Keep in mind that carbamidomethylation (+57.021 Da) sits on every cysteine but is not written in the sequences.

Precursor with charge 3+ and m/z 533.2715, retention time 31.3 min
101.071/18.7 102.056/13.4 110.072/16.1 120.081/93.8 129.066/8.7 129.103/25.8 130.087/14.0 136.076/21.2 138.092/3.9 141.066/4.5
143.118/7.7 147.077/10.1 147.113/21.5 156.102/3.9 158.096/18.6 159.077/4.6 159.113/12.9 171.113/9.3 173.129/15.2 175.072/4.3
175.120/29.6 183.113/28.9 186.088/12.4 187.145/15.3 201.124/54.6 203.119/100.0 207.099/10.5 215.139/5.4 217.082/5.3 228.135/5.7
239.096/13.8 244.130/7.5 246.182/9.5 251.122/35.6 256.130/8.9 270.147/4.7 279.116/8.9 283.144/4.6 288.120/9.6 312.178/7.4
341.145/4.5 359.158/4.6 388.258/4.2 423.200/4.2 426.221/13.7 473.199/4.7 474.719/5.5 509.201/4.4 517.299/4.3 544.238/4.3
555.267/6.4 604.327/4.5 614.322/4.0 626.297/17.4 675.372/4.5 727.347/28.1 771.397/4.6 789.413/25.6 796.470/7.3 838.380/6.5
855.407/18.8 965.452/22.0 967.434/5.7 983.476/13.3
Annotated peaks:
175.120 → y1+ +R
312.178 → y2+ +H
426.221 → y3+ +N
555.267 → y4+ +E
626.297 → y5+ +A
727.347 → y6+ +T
855.407 → y7+ +Q
983.476 → y8+ +Q
838.380 → y7-NH3+
965.452 → y8-H2O+
102.056 → a1+
201.124 → a2+
101.071 → Imm-Q
110.072 → Imm-H
Proposed peptide: EVLSSVQQTAENHR, 99%
Theoretical neutral mass: 1596.7856 Da | Mass error: +4.4 ppm | Explained intensity: 29%

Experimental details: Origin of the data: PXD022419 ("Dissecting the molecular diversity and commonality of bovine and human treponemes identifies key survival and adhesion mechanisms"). Sample conditions: organism: Treponema sp. T19; material: cell pellet. The proteins had been digested by trypsin. The spectra were recorded on Q Exactive.